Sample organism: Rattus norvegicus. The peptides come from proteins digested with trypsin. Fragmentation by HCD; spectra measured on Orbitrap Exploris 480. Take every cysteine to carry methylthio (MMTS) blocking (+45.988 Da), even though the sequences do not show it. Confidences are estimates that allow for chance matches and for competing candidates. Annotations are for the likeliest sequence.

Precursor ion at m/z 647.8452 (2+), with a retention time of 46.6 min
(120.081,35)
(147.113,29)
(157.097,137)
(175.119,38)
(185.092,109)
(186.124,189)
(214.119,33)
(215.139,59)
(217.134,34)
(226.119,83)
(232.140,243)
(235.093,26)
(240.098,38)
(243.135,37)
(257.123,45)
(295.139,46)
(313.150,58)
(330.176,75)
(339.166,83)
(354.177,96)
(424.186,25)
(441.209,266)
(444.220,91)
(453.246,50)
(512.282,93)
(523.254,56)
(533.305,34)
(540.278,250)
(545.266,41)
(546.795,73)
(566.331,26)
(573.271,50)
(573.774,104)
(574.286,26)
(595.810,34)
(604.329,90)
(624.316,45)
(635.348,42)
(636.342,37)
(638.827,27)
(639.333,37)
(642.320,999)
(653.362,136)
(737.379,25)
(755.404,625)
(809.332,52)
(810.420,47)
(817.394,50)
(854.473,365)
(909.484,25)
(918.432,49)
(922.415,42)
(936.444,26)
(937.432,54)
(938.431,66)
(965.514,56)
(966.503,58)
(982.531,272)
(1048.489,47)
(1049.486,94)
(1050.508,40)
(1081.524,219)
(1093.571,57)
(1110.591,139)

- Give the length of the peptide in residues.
  Number of residues: 12.

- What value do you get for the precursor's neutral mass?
  1293.676 Da, obtained as 2 × (m/z − 1.00728).

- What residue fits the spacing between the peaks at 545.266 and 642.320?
  Gap of 97.054 observed, consistent with residue mass 97.053 for proline (P).

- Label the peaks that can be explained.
  y1 +R: 175.119
y2 +G: 232.140
y4 +PD: 444.220
y5 +T: 545.266
y6 +P: 642.320
y7 +L: 755.404
y8 +V: 854.473
y9 +Q: 982.531
y10 +Q: 1110.591
y11++ +P: 604.329
b2 +SP: 185.092
b3 +Q: 313.150
b4 +Q: 441.209
b5 +V: 540.278
b6 +L: 653.362
y9-NH3: 965.514
y10-NH3: 1093.571
y10-H2O++: 546.795
y11-NH3++: 595.810
b3-H2O: 295.139
b4-NH3: 424.186
b5-NH3: 523.254
b6-H2O: 635.348
a2: 157.097
a5: 512.282
p-NH3++: 639.333
int PQ: 226.119
int QQ: 257.123
int PQQ: 354.177
int PQQV: 453.246
int PQQVL: 566.331

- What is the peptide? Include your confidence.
  - SPQQVLPTPDGR (99%)

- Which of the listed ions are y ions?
  y1, y2, y4, y5, y6, y7, y8, y9, y10 and y11.

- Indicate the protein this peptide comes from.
  NADPH:adrenodoxin oxidoreductase, mitochondrial (Fdxr, P56522), residues 313 to 324.

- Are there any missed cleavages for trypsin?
  No.